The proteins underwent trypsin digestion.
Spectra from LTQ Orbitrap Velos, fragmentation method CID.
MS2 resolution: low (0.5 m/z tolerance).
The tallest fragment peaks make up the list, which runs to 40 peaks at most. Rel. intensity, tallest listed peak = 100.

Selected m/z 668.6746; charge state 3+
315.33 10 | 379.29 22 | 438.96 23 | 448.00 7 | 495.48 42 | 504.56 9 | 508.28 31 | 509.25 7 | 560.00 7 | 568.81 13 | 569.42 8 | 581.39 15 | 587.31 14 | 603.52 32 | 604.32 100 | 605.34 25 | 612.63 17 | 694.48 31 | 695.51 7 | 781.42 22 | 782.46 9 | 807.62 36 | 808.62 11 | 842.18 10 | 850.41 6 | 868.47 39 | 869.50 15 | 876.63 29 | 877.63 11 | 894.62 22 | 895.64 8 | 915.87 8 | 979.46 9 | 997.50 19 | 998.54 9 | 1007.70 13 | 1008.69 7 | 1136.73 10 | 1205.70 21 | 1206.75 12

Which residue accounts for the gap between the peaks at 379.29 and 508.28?
The spacing of 128.99 matches glutamate (E), whose residue mass is 129.04.

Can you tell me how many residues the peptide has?
14 amino acid residues.

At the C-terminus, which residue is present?
Arginine, written R.

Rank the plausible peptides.
[iTRAQ8plex]-FEILSLESLC[Carbamidomethyl]EGM[Oxidation]R
Probability: 99%
Runners-up: n/a

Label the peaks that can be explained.
| m/z | ion |
|---|---|
| 379.29 | y3 |
| 448.00 | b5^2 |
| 504.56 | b6^2 |
| 508.28 | y4 |
| 509.25 | y4+i |
| 560.00 | b7-H2O^2 |
| 568.81 | b7^2 |
| 581.39 | b2 |
| 603.52 | b8-H2O^2 |
| 612.63 | b8^2 |
| 694.48 | b3 |
| 695.51 | b3+i |
| 781.42 | y6 |
| 782.46 | y6+i |
| 807.62 | b4 |
| 808.62 | b4+i |
| 842.18 | b12^2 |
| 850.41 | y7-H2O |
| 868.47 | y7 |
| 869.50 | y7+i |
| 876.63 | b5-H2O |
| 877.63 | b5-H2O+i |
| 894.62 | b5 |
| 895.64 | b5+i |
| 915.87 | b13^2 |
| 979.46 | y8-H2O |
| 997.50 | y8 |
| 998.54 | y8+i |
| 1007.70 | b6 |
| 1008.69 | b6+i |
| 1136.73 | b7 |